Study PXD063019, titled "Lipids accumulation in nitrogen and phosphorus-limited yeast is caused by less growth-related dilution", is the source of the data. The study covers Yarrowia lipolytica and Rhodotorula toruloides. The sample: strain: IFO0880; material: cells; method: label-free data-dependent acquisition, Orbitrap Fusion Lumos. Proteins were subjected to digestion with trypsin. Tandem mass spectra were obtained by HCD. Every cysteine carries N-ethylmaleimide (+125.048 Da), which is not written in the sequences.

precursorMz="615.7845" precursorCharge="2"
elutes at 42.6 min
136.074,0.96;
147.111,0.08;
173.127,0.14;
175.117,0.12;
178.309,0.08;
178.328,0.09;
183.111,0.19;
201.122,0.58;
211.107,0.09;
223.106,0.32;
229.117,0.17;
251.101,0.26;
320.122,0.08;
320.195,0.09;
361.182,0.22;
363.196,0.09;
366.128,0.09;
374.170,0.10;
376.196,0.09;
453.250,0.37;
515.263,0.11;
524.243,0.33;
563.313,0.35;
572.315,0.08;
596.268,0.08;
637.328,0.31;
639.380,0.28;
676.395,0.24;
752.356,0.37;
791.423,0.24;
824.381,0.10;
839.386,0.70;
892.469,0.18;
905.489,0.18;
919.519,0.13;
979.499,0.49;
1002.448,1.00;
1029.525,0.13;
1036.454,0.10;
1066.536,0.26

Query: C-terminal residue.
Arginine, symbol R.

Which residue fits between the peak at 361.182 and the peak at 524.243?
It works out to 163.061, which fits tyrosine (Y) (residue mass 163.063).

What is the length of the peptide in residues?
Length: 10 residues.

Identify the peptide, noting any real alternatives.
EVYSDLYGER (prob. 99%)

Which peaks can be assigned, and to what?
1002.448 is y8, 136.074 is imm Y, 839.386 is y7, 201.122 is a2, 752.356 is y6, 524.243 is y4, 637.328 is y5, 361.182 is y3, 229.117 is b2, 175.117 is y1, 374.170 is b3-H2O, 366.128 is int YSD, 211.107 is b2-H2O
Looks chimeric with: YSSTDLSLTSR (2+), giving 251.101 is b2, 363.196 is y3, 563.313 is y5, 676.395 is y6, 791.423 is y7, 892.469 is y8, 979.499 is y9, 1066.536 is y10